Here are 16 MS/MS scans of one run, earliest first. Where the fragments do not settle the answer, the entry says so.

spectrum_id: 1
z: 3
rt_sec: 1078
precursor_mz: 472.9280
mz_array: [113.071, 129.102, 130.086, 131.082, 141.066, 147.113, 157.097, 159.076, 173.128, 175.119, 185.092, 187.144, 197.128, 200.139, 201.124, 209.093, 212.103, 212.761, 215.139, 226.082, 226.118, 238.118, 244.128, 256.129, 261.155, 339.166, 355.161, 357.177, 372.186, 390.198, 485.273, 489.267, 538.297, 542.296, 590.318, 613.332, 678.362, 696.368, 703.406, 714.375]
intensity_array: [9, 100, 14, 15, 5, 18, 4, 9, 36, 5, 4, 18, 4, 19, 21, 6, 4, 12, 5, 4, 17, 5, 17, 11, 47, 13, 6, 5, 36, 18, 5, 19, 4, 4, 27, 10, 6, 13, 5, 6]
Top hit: no reliable match
Neutral mass: 1415.762 Da

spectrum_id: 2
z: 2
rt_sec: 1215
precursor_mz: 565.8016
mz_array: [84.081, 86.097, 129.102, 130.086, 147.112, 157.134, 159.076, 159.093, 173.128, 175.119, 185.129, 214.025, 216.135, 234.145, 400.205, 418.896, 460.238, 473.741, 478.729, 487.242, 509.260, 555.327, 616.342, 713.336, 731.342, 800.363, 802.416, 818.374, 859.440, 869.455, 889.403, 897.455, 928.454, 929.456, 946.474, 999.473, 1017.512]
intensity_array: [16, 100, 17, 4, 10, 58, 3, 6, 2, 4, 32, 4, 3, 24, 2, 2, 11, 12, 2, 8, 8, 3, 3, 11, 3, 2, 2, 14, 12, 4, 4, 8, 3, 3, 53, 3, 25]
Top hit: none found
Neutral mass: 1129.589 Da

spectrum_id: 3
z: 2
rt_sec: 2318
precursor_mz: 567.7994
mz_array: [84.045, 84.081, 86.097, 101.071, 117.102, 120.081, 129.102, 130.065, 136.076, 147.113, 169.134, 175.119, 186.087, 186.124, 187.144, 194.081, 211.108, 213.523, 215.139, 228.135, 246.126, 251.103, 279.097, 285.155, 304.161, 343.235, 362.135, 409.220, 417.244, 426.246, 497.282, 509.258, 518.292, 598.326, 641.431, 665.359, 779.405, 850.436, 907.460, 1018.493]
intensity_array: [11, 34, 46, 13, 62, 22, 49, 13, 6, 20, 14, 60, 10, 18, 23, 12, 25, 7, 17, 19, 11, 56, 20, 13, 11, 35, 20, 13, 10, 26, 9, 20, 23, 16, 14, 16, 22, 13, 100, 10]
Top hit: VQGANFTVE(+14.02)R
Match confidence: more likely than not
Also possible: none found
Neutral mass: 1133.584 Da
Ion assignments: Q-NH3 immonium = 84.045, Q immonium = 101.071, F immonium = 120.081, y1 = 175.119, b2-NH3 = 211.108, b2 = 228.135, b3 = 285.155, y3 = 417.244, y9-H2O^2+ = 509.258, y4 = 518.292, y5 = 665.359, y6 = 779.405, y7 = 850.436, y8 = 907.460, y9-NH3 = 1018.493

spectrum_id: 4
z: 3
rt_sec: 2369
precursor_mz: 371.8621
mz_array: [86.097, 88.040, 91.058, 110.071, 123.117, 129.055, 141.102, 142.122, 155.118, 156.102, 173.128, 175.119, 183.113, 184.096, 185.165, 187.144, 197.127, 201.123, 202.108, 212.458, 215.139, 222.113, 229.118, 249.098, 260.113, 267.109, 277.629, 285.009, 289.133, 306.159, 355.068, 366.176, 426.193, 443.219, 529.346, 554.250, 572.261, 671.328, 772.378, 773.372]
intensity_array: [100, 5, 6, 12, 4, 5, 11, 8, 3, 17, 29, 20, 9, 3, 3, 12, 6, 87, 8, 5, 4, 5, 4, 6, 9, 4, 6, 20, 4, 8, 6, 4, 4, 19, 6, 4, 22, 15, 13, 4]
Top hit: no reliable match
Neutral mass: 1112.564 Da

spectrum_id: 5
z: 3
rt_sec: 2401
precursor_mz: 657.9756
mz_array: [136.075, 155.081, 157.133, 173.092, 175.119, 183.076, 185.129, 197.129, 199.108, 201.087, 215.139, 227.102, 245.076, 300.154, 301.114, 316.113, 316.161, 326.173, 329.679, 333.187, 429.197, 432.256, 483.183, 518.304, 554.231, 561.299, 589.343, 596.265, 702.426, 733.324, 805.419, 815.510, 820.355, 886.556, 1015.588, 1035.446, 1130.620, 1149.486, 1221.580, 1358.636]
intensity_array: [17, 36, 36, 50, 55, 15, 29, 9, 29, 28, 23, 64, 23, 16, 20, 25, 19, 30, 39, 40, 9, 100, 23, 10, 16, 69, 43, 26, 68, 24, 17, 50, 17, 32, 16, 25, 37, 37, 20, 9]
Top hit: no confident match
Neutral mass: 1970.905 Da

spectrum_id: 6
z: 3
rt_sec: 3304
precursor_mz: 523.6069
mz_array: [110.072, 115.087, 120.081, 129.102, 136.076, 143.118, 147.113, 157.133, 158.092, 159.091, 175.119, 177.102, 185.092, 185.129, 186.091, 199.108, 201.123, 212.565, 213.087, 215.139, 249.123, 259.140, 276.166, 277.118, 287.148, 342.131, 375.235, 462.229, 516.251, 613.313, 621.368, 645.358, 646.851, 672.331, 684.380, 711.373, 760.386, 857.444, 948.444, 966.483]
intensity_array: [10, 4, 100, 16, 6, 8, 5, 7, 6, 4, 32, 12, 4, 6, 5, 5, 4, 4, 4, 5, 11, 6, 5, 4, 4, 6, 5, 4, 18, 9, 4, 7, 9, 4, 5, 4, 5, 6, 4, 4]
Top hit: no reliable match
Neutral mass: 1567.799 Da

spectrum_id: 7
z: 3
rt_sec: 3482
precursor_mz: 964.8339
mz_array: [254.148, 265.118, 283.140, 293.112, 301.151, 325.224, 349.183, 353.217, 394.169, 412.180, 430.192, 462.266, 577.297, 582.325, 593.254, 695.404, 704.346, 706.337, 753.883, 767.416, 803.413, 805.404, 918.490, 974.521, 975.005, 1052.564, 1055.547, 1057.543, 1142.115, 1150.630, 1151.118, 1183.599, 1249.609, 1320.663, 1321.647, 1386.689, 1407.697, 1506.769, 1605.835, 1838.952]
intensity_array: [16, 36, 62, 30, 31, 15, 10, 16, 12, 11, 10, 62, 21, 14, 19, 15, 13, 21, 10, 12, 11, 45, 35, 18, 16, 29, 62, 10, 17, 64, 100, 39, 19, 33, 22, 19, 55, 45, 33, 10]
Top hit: YEN(+0.98)GKPVGVTQIVVSHQHIVEDLSSR
Match confidence: about even
Also possible: none found
Neutral mass: 2891.480 Da
Ion assignments: int. PVG = 254.148, a2 = 265.118, b2 = 293.112, int. N(+0.98)GK = 301.151, int. KPV = 325.224, y3 = 349.183, int. PVGV = 353.217, int. EN(+0.98)GK = 430.192, y4 = 462.266, y5 = 577.297, int. PVGVTQ = 582.325, b5 = 593.254, y12^2+ = 704.346, y6 = 706.337, y13^2+ = 753.883, y14^2+ = 803.413, y7 = 805.404, y8 = 918.490, y17^2+ = 974.521, y19^2+ = 1052.564, y9 = 1055.547, y21-NH3^2+ = 1142.115, y21^2+ = 1150.630, y10 = 1183.599, y11 = 1320.663, y12 = 1407.697, y13 = 1506.769, y14 = 1605.835

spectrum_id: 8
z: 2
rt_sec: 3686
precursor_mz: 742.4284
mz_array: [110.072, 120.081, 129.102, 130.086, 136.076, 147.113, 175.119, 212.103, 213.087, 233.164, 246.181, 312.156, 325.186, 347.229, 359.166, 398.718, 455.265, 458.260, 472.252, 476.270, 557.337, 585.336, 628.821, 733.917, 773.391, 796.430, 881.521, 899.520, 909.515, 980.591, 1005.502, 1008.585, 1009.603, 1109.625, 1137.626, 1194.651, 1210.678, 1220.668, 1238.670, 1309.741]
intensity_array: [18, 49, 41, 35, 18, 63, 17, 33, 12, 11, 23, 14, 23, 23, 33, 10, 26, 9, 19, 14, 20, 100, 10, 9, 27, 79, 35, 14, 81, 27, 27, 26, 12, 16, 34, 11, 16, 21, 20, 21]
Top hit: unidentified
Neutral mass: 1482.842 Da

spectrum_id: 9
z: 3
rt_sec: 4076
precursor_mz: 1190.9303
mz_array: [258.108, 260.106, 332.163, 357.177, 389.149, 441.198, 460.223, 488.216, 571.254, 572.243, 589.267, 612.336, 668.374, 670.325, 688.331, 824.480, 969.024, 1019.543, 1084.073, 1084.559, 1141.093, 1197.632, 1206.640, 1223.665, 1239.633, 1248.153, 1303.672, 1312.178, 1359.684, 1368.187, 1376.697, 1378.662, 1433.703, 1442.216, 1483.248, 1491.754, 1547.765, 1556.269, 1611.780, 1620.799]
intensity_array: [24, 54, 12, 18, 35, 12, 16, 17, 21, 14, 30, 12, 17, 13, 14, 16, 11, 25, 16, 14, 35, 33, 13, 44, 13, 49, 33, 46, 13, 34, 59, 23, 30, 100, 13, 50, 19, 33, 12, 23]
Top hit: no reliable match
Neutral mass: 3569.769 Da

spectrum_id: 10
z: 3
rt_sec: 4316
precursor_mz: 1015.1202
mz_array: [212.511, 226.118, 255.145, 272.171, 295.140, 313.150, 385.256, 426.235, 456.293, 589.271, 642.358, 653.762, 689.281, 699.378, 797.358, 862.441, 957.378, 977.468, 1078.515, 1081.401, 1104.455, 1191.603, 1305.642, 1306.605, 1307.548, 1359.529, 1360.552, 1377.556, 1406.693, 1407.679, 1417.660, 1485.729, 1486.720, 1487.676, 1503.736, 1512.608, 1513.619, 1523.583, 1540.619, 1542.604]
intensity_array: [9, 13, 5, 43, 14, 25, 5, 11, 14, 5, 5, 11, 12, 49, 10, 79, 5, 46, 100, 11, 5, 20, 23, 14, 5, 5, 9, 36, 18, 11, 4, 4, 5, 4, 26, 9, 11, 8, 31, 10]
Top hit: APQFTDHC(+57.02)FTGDYPTNLTDYGGE(+14.02)AVPR
Match confidence: about even
Also possible: none found
Neutral mass: 3042.339 Da
Ion assignments: int. PQ = 226.118, y2-NH3 = 255.145, y2 = 272.171, int. PTN-H2O = 295.140, int. PTN = 313.150, int. PTNL = 426.235, y6 = 642.358, b12^2+ = 689.281, y7 = 699.378, b7 = 797.358, y8 = 862.441, b8 = 957.378, y9 = 977.468, y10 = 1078.515, b9 = 1104.455, y11 = 1191.603, y12 = 1305.642, b12-H2O = 1359.529, b12 = 1377.556, y13 = 1406.693, y14-H2O = 1485.729, y14-NH3 = 1486.720, y14 = 1503.736, b13-NH3 = 1523.583, b13 = 1540.619

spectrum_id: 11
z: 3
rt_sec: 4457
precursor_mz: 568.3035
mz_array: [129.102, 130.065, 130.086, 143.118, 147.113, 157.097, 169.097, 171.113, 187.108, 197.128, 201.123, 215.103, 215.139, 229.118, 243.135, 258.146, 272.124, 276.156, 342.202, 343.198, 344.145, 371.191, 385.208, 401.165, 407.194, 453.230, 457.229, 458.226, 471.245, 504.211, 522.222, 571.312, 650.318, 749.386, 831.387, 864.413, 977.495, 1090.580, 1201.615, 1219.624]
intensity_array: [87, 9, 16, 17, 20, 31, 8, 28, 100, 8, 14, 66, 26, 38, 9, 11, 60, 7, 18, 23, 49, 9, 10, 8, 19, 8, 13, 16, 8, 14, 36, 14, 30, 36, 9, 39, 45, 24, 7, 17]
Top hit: LGVS(+27.99)VEILDVKDMEK
Match confidence: highly likely
Also possible: none found
Intensity explained: 66%
Neutral mass: 1701.889 Da
Ion assignments: y1-H2O = 129.102, y2-NH3^2+ = 130.065, y1-NH3 = 130.086, a2 = 143.118, y1 = 147.113, b2 = 171.113, y2-H2O = 258.146, int. GVS(+27.99) = 272.124, y2 = 276.156, int. VEI = 342.202, int. DVK = 343.198, int. S(+27.99)VE = 344.145, int. GVS(+27.99)V = 371.191, b4 = 385.208, y3 = 407.194, int. S(+27.99)VEI = 457.229, int. DVKD = 458.226, int. EILD = 471.245, y4-H2O = 504.211, y4 = 522.222, y5 = 650.318, y6 = 749.386, y7 = 864.413, y8 = 977.495, y9 = 1090.580, y10-H2O = 1201.615, y10 = 1219.624

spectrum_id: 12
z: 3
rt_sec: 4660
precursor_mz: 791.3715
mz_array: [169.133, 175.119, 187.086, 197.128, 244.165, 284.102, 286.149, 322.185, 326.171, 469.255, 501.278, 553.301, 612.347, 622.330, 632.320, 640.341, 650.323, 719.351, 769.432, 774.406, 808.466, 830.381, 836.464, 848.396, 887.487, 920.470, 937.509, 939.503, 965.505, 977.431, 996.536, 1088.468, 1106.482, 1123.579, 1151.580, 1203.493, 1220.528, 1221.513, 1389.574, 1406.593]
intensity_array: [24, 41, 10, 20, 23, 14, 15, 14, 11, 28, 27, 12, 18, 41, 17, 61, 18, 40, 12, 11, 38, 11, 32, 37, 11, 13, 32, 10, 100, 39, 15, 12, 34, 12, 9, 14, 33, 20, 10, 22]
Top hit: REPLGSPVEWNEEESYFFR selected as M+1
Match confidence: almost certain
Also possible: none found
Intensity explained: 80%
Neutral mass: 2371.093 Da (M+1 peak)
Ion assignments: int. PV-CO = 169.133, y1 = 175.119, int. PV = 197.128, b2 = 286.149, y2 = 322.185, int. PVE = 326.171, y3 = 469.255, b5 = 553.301, a6 = 612.347, b6-H2O = 622.330, y4 = 632.320, b6 = 640.341, y5 = 719.351, a8 = 808.466, y6-H2O = 830.381, b8 = 836.464, y6 = 848.396, a9 = 937.509, b9 = 965.505, y7 = 977.431, y8-H2O = 1088.468, y8 = 1106.482, b10 = 1151.580, y9-NH3 = 1203.493, y9 = 1220.528, y10-NH3 = 1389.574, y10 = 1406.593

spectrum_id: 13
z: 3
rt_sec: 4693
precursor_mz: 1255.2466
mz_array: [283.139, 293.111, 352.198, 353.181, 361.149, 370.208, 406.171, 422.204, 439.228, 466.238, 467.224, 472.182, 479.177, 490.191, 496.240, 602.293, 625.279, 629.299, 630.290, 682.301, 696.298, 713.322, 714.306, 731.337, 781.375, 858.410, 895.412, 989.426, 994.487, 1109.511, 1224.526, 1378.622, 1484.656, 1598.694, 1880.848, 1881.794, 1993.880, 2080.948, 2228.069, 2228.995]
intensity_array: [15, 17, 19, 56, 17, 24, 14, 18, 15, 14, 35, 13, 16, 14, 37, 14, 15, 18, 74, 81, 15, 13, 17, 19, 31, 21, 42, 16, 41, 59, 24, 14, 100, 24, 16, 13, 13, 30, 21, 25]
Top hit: unassigned
Neutral mass: 3762.718 Da

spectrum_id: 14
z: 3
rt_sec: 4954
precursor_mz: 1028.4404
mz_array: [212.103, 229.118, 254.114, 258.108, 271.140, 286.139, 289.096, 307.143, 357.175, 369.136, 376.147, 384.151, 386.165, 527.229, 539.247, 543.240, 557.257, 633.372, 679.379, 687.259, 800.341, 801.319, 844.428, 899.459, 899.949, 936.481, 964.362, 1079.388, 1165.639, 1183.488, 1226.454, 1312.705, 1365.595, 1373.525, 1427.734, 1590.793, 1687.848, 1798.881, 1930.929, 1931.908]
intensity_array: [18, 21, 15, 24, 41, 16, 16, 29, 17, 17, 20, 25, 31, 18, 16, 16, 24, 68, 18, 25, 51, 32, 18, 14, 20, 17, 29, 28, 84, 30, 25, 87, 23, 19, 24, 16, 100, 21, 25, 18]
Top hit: S(+27.99)PGSSVAGDPNGDITVVEFFDYNC(+57.02)GYC(+57.02)K
Match confidence: less likely
Also possible: SPGS(+27.99)SVAGDPNGDITVVEFFDYNC(+57.02)GYC(+57.02)K [less likely]; SPGSS(+27.99)VAGDPNGDITVVEFFDYNC(+57.02)GYC(+57.02)K [less likely]
The site of the modification is ambiguous.
Neutral mass: 3082.299 Da
Ion assignments, taking the likeliest candidate: int. GDI = 286.139, y2 = 307.143, int. GDPN = 384.151, y4 = 527.229, b6 = 543.240, y5 = 687.259, y12^2+ = 801.319, y7 = 964.362, y8 = 1079.388, y9 = 1226.454, b15-H2O = 1365.595, y10 = 1373.525

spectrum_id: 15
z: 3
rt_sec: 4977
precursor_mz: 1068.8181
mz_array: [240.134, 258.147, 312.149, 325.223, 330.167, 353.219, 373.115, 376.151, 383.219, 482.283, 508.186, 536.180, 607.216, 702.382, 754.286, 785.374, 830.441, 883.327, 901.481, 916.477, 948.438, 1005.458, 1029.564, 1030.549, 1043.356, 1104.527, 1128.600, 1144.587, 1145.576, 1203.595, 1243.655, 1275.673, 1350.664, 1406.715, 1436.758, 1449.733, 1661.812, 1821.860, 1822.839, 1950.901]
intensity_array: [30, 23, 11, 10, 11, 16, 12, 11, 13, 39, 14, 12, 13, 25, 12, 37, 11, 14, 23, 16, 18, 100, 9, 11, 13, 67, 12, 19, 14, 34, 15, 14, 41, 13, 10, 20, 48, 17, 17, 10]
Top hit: AVSIEPDYC(+57.02)AFEC(+57.02)PN(+0.98)VFVVGYGMDVAHR selected as M+1
Match confidence: highly likely
Also possible: none found
Intensity explained: 70%
Neutral mass: 3203.432 Da (M+1 peak)
Ion assignments: b3-H2O = 240.134, b3 = 258.147, int. SIE = 330.167, b4-H2O = 353.219, int. C(+57.02)PN(+0.98) = 373.115, int. PDY = 376.151, y3 = 383.219, y4 = 482.283, int. C(+57.02)AFE = 508.186, int. PDYC(+57.02) = 536.180, int. PDYC(+57.02)A = 607.216, int. PDYC(+57.02)AF = 754.286, y7 = 785.374, y8 = 948.438, y9 = 1005.458, y10 = 1104.527, y11 = 1203.595, y12 = 1350.664, y13 = 1449.733, y15 = 1661.812, y16 = 1821.860, y17 = 1950.901

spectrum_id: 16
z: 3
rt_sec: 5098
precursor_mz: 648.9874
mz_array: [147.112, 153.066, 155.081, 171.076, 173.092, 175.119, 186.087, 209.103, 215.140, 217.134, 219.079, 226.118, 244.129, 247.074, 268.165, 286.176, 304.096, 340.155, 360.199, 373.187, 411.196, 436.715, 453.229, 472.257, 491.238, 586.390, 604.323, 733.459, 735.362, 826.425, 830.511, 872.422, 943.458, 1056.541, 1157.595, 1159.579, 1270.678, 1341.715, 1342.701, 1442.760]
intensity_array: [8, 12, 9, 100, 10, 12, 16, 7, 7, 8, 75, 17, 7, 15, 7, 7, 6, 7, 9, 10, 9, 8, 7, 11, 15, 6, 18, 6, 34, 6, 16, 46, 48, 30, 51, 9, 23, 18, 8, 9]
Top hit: none found
Neutral mass: 1943.940 Da

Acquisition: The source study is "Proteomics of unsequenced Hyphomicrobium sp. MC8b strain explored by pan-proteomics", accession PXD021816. Sample source (organism): Hyphomicrobium sp. MC8b. Enzyme used for proteolysis: trypsin. Acquisition was done on Q Exactive HF.